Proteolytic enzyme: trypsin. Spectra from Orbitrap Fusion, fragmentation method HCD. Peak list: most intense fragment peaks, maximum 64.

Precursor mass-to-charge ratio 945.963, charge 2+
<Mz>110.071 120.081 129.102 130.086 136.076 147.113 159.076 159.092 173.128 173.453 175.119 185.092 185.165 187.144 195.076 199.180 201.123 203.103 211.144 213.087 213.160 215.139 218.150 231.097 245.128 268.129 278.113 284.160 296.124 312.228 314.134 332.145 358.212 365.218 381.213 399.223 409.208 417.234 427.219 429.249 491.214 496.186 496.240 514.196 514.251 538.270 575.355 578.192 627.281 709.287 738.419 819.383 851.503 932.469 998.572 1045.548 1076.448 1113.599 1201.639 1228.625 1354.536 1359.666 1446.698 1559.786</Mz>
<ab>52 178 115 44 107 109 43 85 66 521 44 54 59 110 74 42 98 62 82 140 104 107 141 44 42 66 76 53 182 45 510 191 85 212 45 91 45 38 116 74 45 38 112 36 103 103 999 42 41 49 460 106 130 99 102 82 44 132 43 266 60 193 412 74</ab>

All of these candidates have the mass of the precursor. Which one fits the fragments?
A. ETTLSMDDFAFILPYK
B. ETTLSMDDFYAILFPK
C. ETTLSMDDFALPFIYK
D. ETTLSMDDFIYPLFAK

D, sequence ETTLSMDDFIYPLFAK.

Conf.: very high, 99%
Ions assigned: 147.113 y1; 218.150 y2; 365.218 y3; 575.355 y5; 738.419 y6; 851.503 y7; 998.572 y8; 1113.599 y9; 1228.625 y10; 1359.666 y11; 1446.698 y12; 1559.786 y13; 231.097 b2; 332.145 b3; 129.102 y1-18; 130.086 y1-17; 201.123 y2-17; 213.087 b2-18; 314.134 b3-18; 427.219 b4-18; 514.251 b5-18; 203.103 a2; 187.144 int TL-28; 211.144 int PL; 215.139 int TL; 358.212 int PLF; 429.249 int PLFA; 491.214 int DDFI; 120.081 imm F; 136.076 imm Y